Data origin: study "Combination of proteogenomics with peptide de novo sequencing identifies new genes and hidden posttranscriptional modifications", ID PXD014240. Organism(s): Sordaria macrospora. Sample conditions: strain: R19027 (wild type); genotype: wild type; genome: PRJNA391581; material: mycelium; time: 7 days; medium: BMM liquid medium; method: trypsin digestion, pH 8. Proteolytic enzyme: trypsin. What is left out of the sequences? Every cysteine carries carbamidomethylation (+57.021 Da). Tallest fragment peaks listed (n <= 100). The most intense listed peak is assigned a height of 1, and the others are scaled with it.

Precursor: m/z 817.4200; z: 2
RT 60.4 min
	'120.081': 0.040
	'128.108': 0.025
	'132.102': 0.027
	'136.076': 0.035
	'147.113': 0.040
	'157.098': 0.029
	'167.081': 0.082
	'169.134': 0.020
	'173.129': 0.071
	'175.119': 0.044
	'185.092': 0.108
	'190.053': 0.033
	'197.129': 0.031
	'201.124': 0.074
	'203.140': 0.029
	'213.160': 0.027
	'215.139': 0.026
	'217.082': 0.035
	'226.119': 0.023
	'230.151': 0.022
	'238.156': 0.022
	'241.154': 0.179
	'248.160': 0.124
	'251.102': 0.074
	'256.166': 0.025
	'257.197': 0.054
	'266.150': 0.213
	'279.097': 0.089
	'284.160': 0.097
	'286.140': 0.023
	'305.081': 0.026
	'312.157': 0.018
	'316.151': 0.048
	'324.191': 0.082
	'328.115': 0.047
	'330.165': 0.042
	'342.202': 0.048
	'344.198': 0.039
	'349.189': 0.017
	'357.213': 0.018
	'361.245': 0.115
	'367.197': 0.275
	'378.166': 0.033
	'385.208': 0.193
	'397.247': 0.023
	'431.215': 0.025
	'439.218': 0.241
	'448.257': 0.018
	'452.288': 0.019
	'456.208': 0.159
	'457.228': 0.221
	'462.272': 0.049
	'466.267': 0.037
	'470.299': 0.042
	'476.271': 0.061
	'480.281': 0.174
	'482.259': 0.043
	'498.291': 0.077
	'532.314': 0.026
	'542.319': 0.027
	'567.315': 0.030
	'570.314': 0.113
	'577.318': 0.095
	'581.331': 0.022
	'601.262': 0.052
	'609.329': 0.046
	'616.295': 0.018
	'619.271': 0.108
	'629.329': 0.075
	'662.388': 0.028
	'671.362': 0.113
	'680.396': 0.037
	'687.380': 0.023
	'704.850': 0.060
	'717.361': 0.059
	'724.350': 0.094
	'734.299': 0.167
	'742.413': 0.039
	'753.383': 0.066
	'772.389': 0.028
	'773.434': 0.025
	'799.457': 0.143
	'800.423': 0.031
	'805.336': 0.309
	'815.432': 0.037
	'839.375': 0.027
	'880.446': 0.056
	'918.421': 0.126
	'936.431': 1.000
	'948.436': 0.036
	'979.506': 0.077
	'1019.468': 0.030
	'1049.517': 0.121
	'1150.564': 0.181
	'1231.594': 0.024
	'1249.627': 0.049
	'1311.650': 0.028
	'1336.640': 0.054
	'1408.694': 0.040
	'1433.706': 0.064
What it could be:
1. VTPSVTIPDDKYDAL: 0.99
Theoretical neutral mass: 1632.8247 Da; Error: +0.5 ppm; Intensity explained: 45%; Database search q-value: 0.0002; From protein: Malate dehydrogenase (SMACR_07106, A0A8S8ZPP0); Species: Sordaria macrospora; Peptide ends: one end was not made by the enzyme
Marked peaks:
m/z 132.102: y1
m/z 136.076: immonium Y
m/z 173.129: a2
m/z 201.124: b2
m/z 203.140: y2
m/z 266.150: internal PSV-H2O
m/z 284.160: internal PSV
m/z 286.140: internal TPS
m/z 328.115: internal PDD
m/z 357.213: a4
m/z 367.197: b4-H2O
m/z 385.208: b4
m/z 456.208: internal PDDK
m/z 466.267: b5-H2O
m/z 498.291: internal PSVTI
m/z 567.315: b6-H2O
m/z 609.329: y5
m/z 619.271: internal PDDKY
m/z 680.396: b7-H2O
m/z 717.361: y13^2
m/z 724.350: y6
m/z 734.299: internal PDDKYD
m/z 839.375: y7
m/z 918.421: y8-H2O
m/z 936.431: y8
m/z 1049.517: y9
m/z 1150.564: y10
m/z 1249.627: y11
m/z 1433.706: y13